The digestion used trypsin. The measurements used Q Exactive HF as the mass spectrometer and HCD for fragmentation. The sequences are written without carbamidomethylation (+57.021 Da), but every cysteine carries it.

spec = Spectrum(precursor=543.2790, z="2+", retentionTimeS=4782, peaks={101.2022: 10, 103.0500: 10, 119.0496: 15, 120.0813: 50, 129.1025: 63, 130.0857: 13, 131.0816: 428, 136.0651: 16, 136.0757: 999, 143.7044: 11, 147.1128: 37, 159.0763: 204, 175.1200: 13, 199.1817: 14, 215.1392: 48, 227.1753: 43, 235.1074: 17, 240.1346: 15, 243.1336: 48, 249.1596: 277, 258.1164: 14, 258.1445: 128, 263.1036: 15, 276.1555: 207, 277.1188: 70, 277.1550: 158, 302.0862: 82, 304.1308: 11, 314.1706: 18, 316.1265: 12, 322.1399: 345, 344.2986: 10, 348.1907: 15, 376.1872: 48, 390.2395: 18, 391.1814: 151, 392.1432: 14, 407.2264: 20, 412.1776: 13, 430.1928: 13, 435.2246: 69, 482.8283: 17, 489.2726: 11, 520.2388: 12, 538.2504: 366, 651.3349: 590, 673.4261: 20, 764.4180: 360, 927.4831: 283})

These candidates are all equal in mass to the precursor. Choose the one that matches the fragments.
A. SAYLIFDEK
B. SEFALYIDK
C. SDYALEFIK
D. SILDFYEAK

(A)
The number of matched b and y ions is 10 for A, 1 for B, 1 for C and 1 for D.

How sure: confident
Matched peaks: 147.11 y1; 276.16 y2; 391.18 y3; 538.25 y4; 651.33 y5; 764.42 y6; 927.48 y7; 159.08 b2; 322.14 b3; 435.22 b4; 129.10 y1-H2O; 130.09 y1-NH3; 258.14 y2-H2O; 520.24 y4-H2O; 304.13 b3-H2O; 131.08 a2; 407.23 a4; 199.18 LI-CO internal; 227.18 LI internal; 235.11 AY internal; 249.16 YL-CO internal; 263.10 FD internal; 277.16 YL internal; 348.19 AYL internal; 376.19 IFD internal; 390.24 YLI internal; 392.14 FDE internal; 489.27 LIFD internal; 120.08 Imm-F; 136.08 Imm-Y